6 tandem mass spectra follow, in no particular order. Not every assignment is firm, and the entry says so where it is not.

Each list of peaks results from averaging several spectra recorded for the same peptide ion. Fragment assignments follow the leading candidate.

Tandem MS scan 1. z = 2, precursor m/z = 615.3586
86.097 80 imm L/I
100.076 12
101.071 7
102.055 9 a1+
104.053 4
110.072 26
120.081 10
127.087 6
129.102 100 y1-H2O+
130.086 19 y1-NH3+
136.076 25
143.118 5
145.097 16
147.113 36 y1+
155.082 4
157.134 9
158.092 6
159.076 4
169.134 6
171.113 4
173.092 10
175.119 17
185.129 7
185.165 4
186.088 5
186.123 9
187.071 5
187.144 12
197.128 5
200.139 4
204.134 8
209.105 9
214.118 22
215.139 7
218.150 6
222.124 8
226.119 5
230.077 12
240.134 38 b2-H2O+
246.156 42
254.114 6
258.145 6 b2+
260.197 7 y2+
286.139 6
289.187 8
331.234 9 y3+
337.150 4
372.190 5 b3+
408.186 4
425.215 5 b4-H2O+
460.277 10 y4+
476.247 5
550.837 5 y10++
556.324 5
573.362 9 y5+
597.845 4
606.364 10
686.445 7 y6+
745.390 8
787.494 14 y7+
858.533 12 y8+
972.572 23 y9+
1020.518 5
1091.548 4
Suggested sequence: EKNATLIEAIK (0.99)
Backbone bonds with an ion: 10 of 10; Protein's organism: Escherichia coli

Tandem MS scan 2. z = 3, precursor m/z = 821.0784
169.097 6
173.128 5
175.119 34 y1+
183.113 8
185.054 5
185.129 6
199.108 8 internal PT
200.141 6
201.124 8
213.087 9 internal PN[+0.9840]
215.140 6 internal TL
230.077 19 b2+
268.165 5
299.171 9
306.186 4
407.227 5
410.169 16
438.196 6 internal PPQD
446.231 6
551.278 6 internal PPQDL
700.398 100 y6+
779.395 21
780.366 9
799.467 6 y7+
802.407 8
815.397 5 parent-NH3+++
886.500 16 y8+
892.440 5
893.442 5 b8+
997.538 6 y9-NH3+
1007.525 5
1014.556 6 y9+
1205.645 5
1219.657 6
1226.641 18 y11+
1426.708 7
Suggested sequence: DNPPQDLIDLNPN[+0.9840]QSVPTLVDR (0.85)
Backbone bonds with an ion: 8 of 21; Protein's organism: Escherichia coli

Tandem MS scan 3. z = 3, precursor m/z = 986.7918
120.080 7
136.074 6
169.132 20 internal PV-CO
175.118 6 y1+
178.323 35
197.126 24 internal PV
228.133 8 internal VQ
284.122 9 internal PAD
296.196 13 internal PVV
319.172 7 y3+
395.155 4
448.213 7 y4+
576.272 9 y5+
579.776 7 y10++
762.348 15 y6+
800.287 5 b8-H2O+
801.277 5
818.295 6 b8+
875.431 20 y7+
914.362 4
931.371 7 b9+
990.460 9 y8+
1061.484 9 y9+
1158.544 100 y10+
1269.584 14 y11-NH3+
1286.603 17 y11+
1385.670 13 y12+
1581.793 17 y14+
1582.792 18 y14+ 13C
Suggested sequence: EEMNN[+0.9840]AGAIEVSMPVVQPADLWQESGR (0.50) / EEMN[+0.9840]NAGAIEVSMPVVQPADLWQESGR (0.50)
The site of the modification is ambiguous.
Protein's organism: Escherichia coli

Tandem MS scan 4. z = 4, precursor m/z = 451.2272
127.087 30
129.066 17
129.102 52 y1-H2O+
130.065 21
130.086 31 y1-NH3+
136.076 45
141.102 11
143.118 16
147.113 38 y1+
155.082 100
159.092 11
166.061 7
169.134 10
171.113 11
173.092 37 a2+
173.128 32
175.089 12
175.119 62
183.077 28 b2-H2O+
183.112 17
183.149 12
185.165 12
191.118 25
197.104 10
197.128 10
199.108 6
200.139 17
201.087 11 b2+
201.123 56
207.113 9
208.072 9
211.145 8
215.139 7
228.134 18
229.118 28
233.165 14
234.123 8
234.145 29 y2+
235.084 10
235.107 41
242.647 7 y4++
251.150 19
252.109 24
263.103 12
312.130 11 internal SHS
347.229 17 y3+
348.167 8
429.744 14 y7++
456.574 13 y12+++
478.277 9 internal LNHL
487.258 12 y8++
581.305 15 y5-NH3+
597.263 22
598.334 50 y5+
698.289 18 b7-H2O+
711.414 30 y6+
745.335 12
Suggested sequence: EAFSHSGLDFLNHLSK (0.99)
Backbone bonds with an ion: 10 of 15

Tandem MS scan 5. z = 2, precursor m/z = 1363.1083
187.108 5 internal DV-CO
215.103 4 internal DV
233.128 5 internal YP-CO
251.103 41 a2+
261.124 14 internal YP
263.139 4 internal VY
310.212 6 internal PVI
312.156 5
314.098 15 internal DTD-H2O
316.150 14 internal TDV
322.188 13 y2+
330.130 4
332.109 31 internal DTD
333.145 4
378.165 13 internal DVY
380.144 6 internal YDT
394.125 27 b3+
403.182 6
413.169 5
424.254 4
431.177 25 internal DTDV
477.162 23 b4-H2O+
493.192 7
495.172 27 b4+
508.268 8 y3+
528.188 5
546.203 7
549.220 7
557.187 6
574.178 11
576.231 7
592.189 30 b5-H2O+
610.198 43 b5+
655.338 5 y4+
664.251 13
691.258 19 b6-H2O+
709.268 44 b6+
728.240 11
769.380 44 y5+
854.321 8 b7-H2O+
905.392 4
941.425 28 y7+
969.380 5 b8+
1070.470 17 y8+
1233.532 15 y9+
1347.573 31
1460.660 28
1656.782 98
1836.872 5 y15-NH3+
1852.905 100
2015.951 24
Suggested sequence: DYDTDVYPVPVIN[+0.9840]YEGDNFWFR (0.99)
Backbone bonds with an ion: 12 of 21; Protein's organism: Escherichia coli

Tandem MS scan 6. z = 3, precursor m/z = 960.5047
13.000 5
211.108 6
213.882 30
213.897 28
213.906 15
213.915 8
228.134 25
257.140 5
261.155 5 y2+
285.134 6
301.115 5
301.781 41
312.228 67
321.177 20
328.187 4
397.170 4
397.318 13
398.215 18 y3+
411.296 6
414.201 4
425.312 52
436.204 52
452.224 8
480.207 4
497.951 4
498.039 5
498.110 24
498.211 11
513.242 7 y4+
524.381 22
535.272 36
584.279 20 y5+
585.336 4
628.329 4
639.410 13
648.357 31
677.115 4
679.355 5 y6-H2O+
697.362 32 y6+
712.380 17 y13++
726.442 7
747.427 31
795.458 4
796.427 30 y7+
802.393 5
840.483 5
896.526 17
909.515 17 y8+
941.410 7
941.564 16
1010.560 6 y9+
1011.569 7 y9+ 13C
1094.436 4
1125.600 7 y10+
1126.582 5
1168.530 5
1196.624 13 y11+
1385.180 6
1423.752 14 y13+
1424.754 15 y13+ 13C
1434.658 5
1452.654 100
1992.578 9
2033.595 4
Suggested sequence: EGETLVLLDGTEAKLNADTLVIADHNK (0.90)
Backbone bonds with an ion: 11 of 26; Protein's organism: Escherichia coli

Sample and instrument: Organism of origin: Escherichia coli. The spectra were recorded with HCD fragmentation.